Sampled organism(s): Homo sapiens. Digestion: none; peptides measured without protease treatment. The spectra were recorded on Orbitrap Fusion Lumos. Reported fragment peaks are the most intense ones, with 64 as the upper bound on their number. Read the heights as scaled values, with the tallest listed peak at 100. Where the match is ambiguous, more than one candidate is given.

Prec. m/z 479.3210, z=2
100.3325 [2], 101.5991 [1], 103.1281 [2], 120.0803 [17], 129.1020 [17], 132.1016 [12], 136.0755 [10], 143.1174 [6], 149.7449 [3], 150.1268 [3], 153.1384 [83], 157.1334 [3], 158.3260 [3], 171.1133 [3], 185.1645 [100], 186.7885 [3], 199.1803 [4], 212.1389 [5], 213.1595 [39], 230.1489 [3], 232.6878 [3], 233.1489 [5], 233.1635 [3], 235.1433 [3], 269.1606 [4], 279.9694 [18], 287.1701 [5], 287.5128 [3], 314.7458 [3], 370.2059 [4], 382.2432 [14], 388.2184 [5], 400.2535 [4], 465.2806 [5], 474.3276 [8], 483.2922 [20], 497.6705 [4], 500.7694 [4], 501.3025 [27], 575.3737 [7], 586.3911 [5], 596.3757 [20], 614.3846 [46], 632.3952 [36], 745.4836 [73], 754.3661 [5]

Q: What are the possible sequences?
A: {"VIIGTKTIL": 0.99}

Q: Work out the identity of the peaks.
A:
mz,ion
132.1016,y(1)
143.1174,internal IG-CO
171.1133,internal IG
185.1645,a(2)
212.1389,internal TK-H2O
213.1595,b(2)
230.1489,internal TK
269.1606,internal GTK-H2O
287.1701,internal GTK
388.2184,internal GTKT
400.2535,internal IGTK
474.3276,y(4)
575.3737,y(5)
614.3846,y(6)-H2O
632.3952,y(6)
745.4836,y(7)

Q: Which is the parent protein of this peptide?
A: Translation initiation factor eIF2B subunit beta (EIF2B2, P49770), residues 232 to 240.

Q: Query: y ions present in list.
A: y1, y4, y5, y6 and y7.

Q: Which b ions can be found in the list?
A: b2.

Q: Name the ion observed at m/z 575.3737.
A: The peak at m/z 575.3737 is the ion y(5), which here means the last 5 residues (TKTIL), charge 1+.